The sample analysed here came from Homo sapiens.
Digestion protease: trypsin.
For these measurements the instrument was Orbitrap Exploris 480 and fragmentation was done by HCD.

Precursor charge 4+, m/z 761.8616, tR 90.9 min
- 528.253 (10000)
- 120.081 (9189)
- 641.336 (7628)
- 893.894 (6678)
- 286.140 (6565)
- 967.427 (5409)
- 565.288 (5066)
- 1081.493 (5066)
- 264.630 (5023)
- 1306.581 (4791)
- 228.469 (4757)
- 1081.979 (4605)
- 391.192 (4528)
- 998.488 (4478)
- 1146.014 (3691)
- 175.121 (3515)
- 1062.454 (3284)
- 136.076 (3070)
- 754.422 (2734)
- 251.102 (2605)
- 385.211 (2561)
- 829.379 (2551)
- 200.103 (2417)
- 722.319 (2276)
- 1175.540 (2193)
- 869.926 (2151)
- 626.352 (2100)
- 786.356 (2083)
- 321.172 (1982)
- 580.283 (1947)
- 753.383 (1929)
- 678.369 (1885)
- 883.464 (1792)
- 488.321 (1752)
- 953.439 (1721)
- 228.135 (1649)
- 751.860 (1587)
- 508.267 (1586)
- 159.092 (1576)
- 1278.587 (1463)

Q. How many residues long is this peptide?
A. 25 residues.

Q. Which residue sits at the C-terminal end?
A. Arginine, i.e. R.

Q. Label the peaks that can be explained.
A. 175.121 [y1+ +R], 391.192 [y3+ +SE], 528.253 [y4+ +H], 264.630 [y4++], 641.336 [y5+ +L], 321.172 [y5++], 754.422 [y6+ +L], 883.464 [y7+ +E], 998.488 [y8+ +D], 751.860 [y12++], 869.926 [y14++ +HV], 580.283 [y14+++], 786.356 [b7+], 1062.454 [b9+ +FE], 1175.540 [b10+ +L], 1306.581 [b11+ +M], 722.319 [b12++ +H], 829.379 [b14++ +VD], 893.894 [b15++ +E], 967.427 [b16++ +F], 1081.493 [b18++ +ID], 1146.014 [b19++ +E], 1278.587 [a11+], 120.081 [imm(F)]

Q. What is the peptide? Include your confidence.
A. SQNRNGEFELMHVDEFIDELLHSER [99%]

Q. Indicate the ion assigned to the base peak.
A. Assignment for m/z 528.253: y4+, i.e. the last 4 residues (HSER), charge 1+.